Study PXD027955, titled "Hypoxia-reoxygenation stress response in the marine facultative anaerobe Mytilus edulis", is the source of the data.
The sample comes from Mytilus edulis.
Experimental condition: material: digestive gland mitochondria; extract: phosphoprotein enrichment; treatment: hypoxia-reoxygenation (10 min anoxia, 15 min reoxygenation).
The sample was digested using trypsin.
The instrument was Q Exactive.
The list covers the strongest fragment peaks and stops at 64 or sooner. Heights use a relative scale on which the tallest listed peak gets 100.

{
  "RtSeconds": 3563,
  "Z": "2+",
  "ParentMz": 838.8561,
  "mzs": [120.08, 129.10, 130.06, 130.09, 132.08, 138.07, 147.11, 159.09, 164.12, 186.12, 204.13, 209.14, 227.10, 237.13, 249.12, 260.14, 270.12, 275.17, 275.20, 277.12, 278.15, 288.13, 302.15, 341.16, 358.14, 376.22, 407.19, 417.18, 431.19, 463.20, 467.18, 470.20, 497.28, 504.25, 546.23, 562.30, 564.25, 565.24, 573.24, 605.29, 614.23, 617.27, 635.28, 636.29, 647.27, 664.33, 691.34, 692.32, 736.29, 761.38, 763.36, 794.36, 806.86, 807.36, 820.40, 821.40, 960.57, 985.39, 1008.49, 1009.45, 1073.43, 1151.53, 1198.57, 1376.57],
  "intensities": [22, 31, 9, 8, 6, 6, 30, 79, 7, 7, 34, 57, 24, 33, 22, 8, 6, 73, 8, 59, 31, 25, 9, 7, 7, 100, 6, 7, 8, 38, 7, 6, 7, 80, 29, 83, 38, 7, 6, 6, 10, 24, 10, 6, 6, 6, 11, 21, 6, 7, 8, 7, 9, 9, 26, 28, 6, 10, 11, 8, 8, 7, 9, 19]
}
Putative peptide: HVDDM[+15.9949]WNASTPEMK, high, 99%
Monoisotopic mass: 1675.6970 Da
Cleavages seen: 10 of 13
Species: Mytilus edulis
Explained peaks: 504.25 y4, 159.09 Imm-W, 209.14 a2, 237.13 b2, 278.15 y2, 129.10 y1-H2O, 147.11 y1, 692.32 y6, 1376.57 y12-CH4SO, 985.39 b8, 614.23 b5, 763.36 y7, 130.09 y1-NH3, 260.14 y2-H2O, 358.14 int PEM, 467.18 b4, 407.19 y3, 605.29 y5